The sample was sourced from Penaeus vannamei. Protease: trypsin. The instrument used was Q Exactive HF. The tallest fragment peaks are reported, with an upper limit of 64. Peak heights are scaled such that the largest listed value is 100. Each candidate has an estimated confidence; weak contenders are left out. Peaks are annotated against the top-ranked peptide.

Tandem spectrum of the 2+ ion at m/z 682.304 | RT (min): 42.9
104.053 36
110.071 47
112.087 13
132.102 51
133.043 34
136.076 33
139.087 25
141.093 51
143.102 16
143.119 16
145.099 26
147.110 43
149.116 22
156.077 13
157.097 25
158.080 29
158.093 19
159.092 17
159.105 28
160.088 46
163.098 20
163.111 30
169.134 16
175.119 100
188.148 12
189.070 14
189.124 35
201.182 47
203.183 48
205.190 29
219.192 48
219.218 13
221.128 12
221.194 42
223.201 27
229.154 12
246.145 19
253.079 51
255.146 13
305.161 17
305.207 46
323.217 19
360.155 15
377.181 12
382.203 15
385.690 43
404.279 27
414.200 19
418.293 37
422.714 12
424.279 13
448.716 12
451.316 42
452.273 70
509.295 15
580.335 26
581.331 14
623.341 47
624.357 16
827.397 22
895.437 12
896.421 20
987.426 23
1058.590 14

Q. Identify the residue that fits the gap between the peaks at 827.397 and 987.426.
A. The residue mass of cysteine (C) with carbamidomethylation is 160.031, which matches the gap of 160.029.

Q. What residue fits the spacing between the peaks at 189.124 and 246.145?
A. Observed difference: 57.021. Matching residue: glycine (G). Residue mass: 57.021.

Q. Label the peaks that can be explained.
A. b1 = 452.273, y1 = 132.102, b3 = 623.341, M immonium = 104.053, y2 = 189.124, C(cam) immonium = 133.043, b6 = 987.426, b5 = 827.397, y3 = 246.145, b2 = 509.295, a1 = 424.279, y4 = 377.181

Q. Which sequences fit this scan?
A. (itraq8)-FGNM(ox)GC(cam)MGGL
Match probability: 0.99